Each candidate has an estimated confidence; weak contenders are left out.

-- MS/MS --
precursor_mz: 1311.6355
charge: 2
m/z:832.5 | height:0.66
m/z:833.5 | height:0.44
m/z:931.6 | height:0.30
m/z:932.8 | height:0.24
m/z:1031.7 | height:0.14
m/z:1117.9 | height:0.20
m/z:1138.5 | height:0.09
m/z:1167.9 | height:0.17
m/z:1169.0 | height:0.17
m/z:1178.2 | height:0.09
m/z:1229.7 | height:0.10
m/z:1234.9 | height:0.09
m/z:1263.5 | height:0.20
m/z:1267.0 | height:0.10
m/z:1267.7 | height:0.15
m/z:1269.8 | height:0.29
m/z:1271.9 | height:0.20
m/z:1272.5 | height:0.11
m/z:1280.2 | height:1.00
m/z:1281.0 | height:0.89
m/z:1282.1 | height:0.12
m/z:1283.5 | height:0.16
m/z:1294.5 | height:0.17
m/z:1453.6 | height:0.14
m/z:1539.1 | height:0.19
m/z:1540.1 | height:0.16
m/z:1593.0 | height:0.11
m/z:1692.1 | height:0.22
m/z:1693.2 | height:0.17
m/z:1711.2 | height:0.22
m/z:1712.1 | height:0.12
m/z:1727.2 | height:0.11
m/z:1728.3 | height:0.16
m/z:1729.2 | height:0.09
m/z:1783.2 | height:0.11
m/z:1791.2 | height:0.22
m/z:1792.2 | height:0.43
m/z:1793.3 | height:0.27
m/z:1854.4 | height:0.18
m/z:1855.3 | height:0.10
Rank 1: [Acetyl]-M[Oxidation]EAPIAVAAGDTGNVHVVPSSEAWR (highly likely)
Chemical formula: C113H176N32O38S
Calculated monoisotopic mass: 2621.2544 Da
Mass error: +0.8 ppm
Matched intensity: 34%
Bond coverage: 7 of 24
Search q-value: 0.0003
Fragment annotation:
ion	m/z
y7	832.5
y7 M+1	833.5
y8	931.6
y16	1711.2
b17	1692.1
b18	1791.2
y14	1539.1
b17 M+1	1693.2
y10	1167.9
y14 M+1	1540.1
y16 M+1	1712.1
b16	1593.0
y11	1267.0

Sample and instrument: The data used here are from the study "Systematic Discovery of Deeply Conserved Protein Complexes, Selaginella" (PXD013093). In terms of species, the sample is from Selaginella moellendorffii. The proteins had been digested by trypsin. Spectra from Orbitrap Fusion Lumos. Fragments were measured at unit resolution, so match them within 0.5 m/z.